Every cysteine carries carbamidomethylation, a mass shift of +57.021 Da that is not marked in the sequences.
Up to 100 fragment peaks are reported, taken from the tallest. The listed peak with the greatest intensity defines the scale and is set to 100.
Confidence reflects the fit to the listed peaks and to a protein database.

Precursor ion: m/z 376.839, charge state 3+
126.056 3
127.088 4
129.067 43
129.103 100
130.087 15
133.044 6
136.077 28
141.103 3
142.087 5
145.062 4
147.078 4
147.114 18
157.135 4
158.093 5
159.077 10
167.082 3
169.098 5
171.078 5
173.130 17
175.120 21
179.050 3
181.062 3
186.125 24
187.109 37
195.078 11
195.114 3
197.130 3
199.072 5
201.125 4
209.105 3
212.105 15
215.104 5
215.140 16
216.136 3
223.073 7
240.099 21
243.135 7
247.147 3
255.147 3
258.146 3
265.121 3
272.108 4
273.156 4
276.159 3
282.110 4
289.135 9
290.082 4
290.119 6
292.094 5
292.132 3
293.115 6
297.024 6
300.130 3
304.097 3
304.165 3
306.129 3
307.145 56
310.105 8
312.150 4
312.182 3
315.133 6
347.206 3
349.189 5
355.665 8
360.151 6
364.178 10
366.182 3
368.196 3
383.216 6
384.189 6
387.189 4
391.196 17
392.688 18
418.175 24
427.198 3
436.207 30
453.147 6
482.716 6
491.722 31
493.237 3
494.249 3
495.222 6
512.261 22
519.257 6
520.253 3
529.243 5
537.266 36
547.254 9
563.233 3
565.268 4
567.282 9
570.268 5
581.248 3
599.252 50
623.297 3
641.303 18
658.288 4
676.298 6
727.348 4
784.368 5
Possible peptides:
  EQSGKYECK: 99%
Mods: only the fixed ones; Formula: C46H73N13O18S; Calculated mass: 1127.4917 Da; Share of listed intensity explained: 46%; Bonds covered: 6 of 8; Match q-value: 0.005; Observed mass: 1127.495 Da; Order taken from the database: E1-Q2, Y6-E7
Peak identities: 129.10 y1-H2O, 130.09 y1-NH3, 133.04 imm. C(cam), 136.08 imm. Y, 147.11 y1, 240.10 b2-H2O, 255.15 internal-SGK-H2O, 273.16 internal-SGK, 289.14 y2-H2O, 290.12 y2-NH3, 300.13 y4++, 307.15 y2, 349.19 internal-GKY, 355.67 y5-NH3++, 364.18 y5++, 392.69 y6++, 418.18 y3-H2O, 427.20 y7-H2O++, 436.21 y7++, 453.15 internal-YEC, 491.72 y8-NH3++, 581.25 y4-H2O, 599.25 y4, 676.30 b6-NH3, 727.35 y5, 784.37 y6

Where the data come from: The sample was obtained from Homo sapiens. Sample conditions: material: lens fiber cells; extract: urea-insoluble fraction. Digestion of the proteins employed trypsin. Fragmentation by HCD; spectra measured on Q Exactive.